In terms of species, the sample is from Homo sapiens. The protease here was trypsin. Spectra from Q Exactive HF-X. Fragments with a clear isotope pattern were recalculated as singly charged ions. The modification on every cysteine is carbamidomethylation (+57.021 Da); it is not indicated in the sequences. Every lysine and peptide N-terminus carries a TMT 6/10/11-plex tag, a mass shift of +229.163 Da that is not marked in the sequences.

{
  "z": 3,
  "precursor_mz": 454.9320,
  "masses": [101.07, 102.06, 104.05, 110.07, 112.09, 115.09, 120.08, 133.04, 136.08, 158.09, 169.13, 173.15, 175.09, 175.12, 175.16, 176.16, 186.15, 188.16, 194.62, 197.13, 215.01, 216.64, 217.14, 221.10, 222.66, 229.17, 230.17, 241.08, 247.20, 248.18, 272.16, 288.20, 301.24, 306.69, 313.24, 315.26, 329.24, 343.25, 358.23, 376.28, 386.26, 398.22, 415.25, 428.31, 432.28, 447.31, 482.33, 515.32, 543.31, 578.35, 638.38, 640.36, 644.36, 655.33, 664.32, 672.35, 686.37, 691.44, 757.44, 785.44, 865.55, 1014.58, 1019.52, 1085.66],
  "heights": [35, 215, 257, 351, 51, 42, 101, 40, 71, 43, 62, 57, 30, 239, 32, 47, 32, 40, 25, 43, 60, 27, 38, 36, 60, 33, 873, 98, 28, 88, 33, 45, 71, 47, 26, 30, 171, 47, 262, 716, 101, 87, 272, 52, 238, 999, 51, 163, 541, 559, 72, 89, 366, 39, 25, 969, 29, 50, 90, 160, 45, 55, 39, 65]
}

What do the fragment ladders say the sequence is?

The neutral mass of the precursor (m/z 454.9320, 3+) is 1361.774 Da.

y series (read from the C-terminus; start 19.018, water plus a proton):
y1 376.28: +357.26 = K(+229.16)
y2 447.31: +71.03 = A
y3 578.35: +131.04 = M
y4 691.44: +113.09 = L/I
From: last y ion; to: whole peptide (MH+); difference: 671.34 = unidentified residues

Reading the b ions from the N-terminus, with a proton (1.007) as the start:
b1 358.23: +357.22 = Q with the terminal +229.16
b2 415.25: +57.02 = G
b3 543.31: +128.06 = Q
b4 672.35: +129.04 = E
b5 785.44: +113.09 = L/I
MH+ minus water minus the last b ion: 559.33 = unidentified residues

QGQELMAK, calculated mass 1361.774 Da, is the peptide that was matched. Note that the steps do not separate L from I.

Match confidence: 99%
Marked peaks:
447.31: y2
672.35: b4
230.17: cleaved tag
376.28: y1
578.35: y3
543.31: b3
644.36: a4
415.25: b2
358.23: b1
104.05: M immonium
102.06: E immonium
515.32: a3
785.44: b5
757.44: a5
398.22: b2-NH3
691.44: y4
655.33: b4-NH3
101.07: Q immonium